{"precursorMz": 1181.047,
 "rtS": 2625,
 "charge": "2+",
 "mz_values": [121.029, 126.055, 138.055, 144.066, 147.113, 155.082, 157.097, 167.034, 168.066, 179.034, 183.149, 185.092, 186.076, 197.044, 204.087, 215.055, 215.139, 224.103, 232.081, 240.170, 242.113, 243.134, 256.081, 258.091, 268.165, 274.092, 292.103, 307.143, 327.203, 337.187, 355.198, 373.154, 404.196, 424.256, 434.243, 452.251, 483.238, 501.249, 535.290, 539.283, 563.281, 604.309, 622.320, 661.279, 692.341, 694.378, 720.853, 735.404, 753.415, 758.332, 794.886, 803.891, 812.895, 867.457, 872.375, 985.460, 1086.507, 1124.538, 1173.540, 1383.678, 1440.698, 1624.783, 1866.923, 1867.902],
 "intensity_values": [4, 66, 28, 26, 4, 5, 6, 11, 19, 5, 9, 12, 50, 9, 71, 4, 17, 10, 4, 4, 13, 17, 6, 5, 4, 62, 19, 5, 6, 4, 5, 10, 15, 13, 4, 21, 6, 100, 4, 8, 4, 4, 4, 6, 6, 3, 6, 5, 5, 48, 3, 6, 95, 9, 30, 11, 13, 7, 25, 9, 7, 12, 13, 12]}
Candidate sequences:
* LEPSGPISTINPC[+57.0215]PPC[+57.0215]K with O-linked sugar of composition HexNAc1NeuAc1 (+494.175 Da) (unlocalised), probability 90%
Observed mass: 2360.079 Da
Peak annotations: 147.113 (y(1)), 307.143 (y(2)), 404.196 (y(3)), 501.249 (y(4)), 661.279 (y(5)), 758.332 (y(6)), 872.375 (y(7)), 985.460 (y(8)), 1086.507 (y(9)), 1173.540 (y(10)), 1383.678 (y(12)), 692.341 (y(12)²⁺), 1440.698 (y(13)), 720.853 (y(13)²⁺), 1624.783 (y(15)), 812.895 (y(15)²⁺), 243.134 (b(2)), 694.378 (b(7)), 483.238 (y(4)-H2O), 803.891 (y(15)-H2O²⁺), 563.281 (b(6)-H2O), 215.139 (a(2)), 138.055 (HexNAc fragment oxonium), 144.066 (HexNAc fragment oxonium), 168.066 (HexNAc-2H2O oxonium), 186.076 (HexNAc-H2O oxonium), 204.087 (HexNAc oxonium), 274.092 (NeuAc-H2O oxonium), 292.103 (NeuAc oxonium), 1866.923 (Y0), 155.082 (internal GP), 157.097 (internal PS-CO), 185.092 (internal PS), 224.103 (internal PSG-H2O), 242.113 (internal PSG), 258.091 (internal PC[+57.0215]), 268.165 (internal GPI), 355.198 (internal SGPI), 452.251 (internal PSGPI), 539.283 (internal PSGPIS)

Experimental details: The sample originates from Saccharomyces cerevisiae. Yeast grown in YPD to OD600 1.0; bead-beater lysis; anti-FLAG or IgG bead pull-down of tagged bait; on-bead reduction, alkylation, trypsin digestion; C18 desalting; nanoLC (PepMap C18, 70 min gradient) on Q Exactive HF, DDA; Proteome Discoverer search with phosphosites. Experimental condition: material: affinity-purified protein complexes from cell lysate; medium: YPD rich medium; time: grown to OD600 1.0; extract: anti-FLAG or IgG bead affinity purification, on-bead trypsin digest. Enzyme used for proteolysis: trypsin. Fragment spectra were generated by HCD and measured on Q Exactive HF.